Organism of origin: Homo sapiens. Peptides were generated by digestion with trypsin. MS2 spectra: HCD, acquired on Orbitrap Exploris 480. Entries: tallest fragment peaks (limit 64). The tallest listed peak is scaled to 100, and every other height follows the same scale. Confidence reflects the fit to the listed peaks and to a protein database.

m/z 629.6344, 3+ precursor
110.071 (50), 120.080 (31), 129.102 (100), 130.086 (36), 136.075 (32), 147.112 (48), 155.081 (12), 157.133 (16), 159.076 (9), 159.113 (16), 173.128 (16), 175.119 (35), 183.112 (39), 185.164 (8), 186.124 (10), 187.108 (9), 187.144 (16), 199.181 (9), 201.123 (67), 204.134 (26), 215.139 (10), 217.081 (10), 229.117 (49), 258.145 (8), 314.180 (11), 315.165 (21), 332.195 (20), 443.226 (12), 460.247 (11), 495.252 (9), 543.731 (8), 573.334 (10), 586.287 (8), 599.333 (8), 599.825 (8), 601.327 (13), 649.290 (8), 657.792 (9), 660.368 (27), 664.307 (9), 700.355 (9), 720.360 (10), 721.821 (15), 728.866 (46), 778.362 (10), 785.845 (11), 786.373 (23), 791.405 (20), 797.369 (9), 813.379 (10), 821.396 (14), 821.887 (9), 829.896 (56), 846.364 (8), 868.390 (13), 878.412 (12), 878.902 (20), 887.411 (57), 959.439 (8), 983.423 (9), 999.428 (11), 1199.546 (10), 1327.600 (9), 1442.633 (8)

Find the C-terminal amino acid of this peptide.
Lysine, symbol K.

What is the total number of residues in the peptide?
17 residues in total.

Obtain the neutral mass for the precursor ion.
1885.881 Da, calculated as (m/z − 1.00728) × 3.

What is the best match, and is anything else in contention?
LDSDGSDRLHMSLQQGK
Estimated confidence: firm, 99%

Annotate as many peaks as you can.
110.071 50 H immonium
120.080 31 ?
129.102 100 y_1-H2O
130.086 36 y_1-NH3
136.075 32 ?
147.112 48 y_1
155.081 12 ?
157.133 16 ?
159.076 9 ?
159.113 16 ?
173.128 16 ?
175.119 35 ?
183.112 39 ?
185.164 8 ?
186.124 10 y_2-H2O
187.108 9 y_2-NH3
187.144 16 ?
199.181 9 ?
201.123 67 a_2
204.134 26 y_2
215.139 10 ?
217.081 10 ?
229.117 49 b_2
258.145 8 ?
314.180 11 y_3-H2O
315.165 21 y_3-NH3
332.195 20 y_3
443.226 12 y_4-NH3
460.247 11 y_4
495.252 9 ?
543.731 8 ?
573.334 10 y_5
586.287 8 ?
599.333 8 y_10^2+
599.825 8 ?
601.327 13 ?
649.290 8 ?
657.792 9 b_12^2+
660.368 27 y_6
664.307 9 ?
700.355 9 y_12^2+
720.360 10 y_13-NH3^2+
721.821 15 ?
728.866 46 y_13^2+
778.362 10 b_14^2+
785.845 11 ?
786.373 23 y_14^2+
791.405 20 y_7
797.369 9 ?
813.379 10 ?
821.396 14 ?
821.887 9 ?
829.896 56 y_15^2+
846.364 8 b_8
868.390 13 ?
878.412 12 y_16-H2O^2+
878.902 20 y_16-NH3^2+
887.411 57 y_16^2+
959.439 8 b_9
983.423 9 ?
999.428 11 ?
1199.546 10 ?
1327.600 9 ?
1442.633 8 ?